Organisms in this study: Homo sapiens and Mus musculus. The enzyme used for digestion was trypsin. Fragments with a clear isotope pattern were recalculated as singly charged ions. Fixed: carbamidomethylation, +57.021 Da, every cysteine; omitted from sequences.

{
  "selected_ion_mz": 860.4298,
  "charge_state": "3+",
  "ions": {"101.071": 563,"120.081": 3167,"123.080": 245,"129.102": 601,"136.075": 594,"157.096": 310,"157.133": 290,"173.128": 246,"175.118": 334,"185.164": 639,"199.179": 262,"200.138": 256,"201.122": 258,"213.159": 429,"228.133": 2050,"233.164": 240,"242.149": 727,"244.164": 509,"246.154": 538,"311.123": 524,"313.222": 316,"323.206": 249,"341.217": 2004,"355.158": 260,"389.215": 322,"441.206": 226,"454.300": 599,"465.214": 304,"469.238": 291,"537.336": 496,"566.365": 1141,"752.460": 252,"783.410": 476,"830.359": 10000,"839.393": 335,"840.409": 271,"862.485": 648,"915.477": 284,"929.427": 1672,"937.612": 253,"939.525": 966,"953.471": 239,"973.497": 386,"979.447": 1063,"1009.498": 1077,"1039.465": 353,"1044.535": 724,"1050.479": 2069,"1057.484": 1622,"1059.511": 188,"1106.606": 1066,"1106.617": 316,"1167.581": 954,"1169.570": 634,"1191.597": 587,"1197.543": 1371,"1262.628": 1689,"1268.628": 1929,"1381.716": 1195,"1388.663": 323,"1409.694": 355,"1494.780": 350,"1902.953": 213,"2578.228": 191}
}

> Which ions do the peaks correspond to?
m/z 175.118: y1 +R
m/z 246.154: y2 +A
m/z 830.359: y7
m/z 929.427: y8 +V
m/z 465.214: y8++
m/z 1057.484: y9 +Q
m/z 1388.663: y12 +AFI
m/z 213.159: b2 +VL
m/z 973.497: b9
m/z 1044.535: b10 +A
m/z 1191.597: b11 +F
m/z 1262.628: b12 +A
m/z 1409.694: b13 +F
m/z 1039.465: y9-H2O
m/z 185.164: a2
m/z 1381.716: a13
m/z 200.138: internal QV-CO
m/z 228.133: internal QV
m/z 242.149: internal IQ
m/z 341.217: internal IQV
m/z 389.215: internal FIQ
m/z 469.238: internal PAQAT
m/z 101.071: immonium Q
m/z 120.081: immonium F
m/z 136.075: immonium Y

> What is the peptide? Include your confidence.
VLPAQATEYAFAFIQVPQDEDAR (confident, 99%)

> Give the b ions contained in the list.
b2, b9, b10, b11, b12 and b13.

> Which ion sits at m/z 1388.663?
m/z 1388.663 is y12: the last 12 residues (AFIQVPQDEDAR), charge 1+.

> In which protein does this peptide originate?
Staphylococcal nuclease domain-containing protein 1 (Snd1, Q78PY7, Mus musculus), residues 788 to 810.

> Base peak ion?
Ion: y7. m/z: 830.359. Corresponds to the last 7 residues (PQDEDAR), charge 1+.